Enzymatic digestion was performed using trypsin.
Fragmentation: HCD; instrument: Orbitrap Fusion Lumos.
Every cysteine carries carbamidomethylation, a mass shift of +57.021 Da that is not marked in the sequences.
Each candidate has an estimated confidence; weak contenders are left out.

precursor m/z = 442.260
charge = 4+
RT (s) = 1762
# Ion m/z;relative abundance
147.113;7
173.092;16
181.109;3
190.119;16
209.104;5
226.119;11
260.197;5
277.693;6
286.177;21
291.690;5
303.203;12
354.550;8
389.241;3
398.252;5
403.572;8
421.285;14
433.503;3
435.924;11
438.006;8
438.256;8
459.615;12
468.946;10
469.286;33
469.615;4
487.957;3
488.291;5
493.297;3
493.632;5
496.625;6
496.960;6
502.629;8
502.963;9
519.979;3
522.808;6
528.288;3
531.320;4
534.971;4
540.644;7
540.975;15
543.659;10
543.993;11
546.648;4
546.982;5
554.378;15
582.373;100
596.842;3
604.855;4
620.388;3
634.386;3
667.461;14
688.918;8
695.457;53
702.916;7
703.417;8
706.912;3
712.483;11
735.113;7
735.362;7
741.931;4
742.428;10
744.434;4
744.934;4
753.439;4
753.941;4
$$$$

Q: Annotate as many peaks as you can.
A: 147.113 is y1 +K; 519.979 is y13+++; 543.659 is y14+++ +A; 209.104 is b2 +HA; 389.241 is b7++; 531.320 is b9++ +QR; 354.550 is b9+++; 604.855 is b10++ +F; 403.572 is b10+++; 435.924 is b11+++ +P; 702.916 is b12++ +V; 468.946 is b12+++; 753.439 is b13++ +T; 502.629 is b13+++; 540.644 is b14+++ +N; 173.092 is y3-NH3++; 522.808 is b9-NH3++; 744.434 is b13-H2O++; 181.109 is a2; 438.006 is parent-NH3++++; 398.252 is int. IQR; 438.256 is parent-NH3++++ iso1; 502.963 is b13+++ iso1; 543.993 is y14+++ iso1; 703.417 is b12++ iso1; 744.934 is b13-H2O++ iso1; 753.941 is b13++ iso1

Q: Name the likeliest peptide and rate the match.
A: HAVRSLIQRFPVTNK (prob. 0.99)

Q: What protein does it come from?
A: 3'-5' RNA helicase YTHDC2 (YTHDC2, Q9H6S0, Homo sapiens), residues 125 to 139 (not unique: other genes encoding it, 1).